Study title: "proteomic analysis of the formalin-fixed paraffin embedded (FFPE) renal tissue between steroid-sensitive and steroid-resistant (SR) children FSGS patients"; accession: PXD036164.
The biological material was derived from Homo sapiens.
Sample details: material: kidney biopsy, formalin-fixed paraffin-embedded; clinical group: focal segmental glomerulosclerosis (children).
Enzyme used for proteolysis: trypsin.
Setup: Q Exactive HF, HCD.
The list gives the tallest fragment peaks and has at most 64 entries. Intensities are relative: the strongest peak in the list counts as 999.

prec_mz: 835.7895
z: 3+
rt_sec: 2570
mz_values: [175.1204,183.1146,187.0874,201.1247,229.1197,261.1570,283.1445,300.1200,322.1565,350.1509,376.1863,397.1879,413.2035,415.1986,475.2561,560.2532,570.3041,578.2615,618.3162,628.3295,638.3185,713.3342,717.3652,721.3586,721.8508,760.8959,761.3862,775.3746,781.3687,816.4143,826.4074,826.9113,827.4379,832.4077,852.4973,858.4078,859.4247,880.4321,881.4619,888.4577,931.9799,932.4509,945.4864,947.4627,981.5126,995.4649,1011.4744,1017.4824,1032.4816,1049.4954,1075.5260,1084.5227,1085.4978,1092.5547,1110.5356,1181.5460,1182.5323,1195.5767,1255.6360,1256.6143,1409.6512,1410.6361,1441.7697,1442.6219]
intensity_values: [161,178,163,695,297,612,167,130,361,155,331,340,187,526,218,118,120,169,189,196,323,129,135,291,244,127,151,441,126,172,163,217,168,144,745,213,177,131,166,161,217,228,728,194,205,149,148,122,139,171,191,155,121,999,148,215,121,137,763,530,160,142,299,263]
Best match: ETSLIVTIQGSGSSH[+57.0215]VPSVSPPIR, 0.35
Labelled peaks: 175.1204 (y1), 300.1200 (b3-18), 413.2035 (b4-18), 760.8959 (y15^2), 816.4143 (y16-17^2), 827.4379 (b16^2), 852.4973 (y8), 881.4619 (y17^2), 931.9799 (y18^2), 981.5126 (y19^2), 1255.6360 (b13-18), 1256.6143 (b13-17)